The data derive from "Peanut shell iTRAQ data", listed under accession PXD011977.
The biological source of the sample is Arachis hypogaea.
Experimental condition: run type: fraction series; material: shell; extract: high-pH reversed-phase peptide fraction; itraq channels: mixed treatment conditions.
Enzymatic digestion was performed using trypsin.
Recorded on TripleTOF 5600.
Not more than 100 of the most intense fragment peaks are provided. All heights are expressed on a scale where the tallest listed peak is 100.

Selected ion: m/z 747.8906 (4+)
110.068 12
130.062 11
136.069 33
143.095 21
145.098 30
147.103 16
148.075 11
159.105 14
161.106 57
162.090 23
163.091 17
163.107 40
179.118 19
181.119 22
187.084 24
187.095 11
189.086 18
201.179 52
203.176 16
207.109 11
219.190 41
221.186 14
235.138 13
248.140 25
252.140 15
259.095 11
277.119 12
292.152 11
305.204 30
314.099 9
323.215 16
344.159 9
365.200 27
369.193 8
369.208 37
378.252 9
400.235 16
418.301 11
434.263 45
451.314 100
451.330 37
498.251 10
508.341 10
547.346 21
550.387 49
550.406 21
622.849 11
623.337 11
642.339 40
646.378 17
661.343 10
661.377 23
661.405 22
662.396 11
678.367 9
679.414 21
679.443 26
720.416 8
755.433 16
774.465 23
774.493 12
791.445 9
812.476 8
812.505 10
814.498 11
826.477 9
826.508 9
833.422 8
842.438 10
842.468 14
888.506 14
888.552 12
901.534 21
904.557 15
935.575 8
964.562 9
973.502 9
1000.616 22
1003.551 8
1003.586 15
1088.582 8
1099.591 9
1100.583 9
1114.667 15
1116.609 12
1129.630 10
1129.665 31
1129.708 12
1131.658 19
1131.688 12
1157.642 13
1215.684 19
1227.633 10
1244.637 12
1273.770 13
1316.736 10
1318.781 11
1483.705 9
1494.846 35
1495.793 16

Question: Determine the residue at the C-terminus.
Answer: That is lysine (K).

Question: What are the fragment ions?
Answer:
| m/z | ion |
|---|---|
| 451.314 | y(1) |
| 550.387 | y(2) |
| 826.508 | y(4) |
| 434.263 | b(1) |
| 547.346 | b(2) |
| 661.377 | b(3) |
| 774.465 | b(4) |
| 888.506 | b(5) |
| 1116.609 | b(7) |
| 1244.637 | b(8) |
| 662.396 | y(3)-17 |
| 1227.633 | b(8)-17 |

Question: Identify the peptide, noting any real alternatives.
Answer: {"(+304.21)-ELNLNNNQQEGSSVEDSFEVK(+304.21)": "99%"}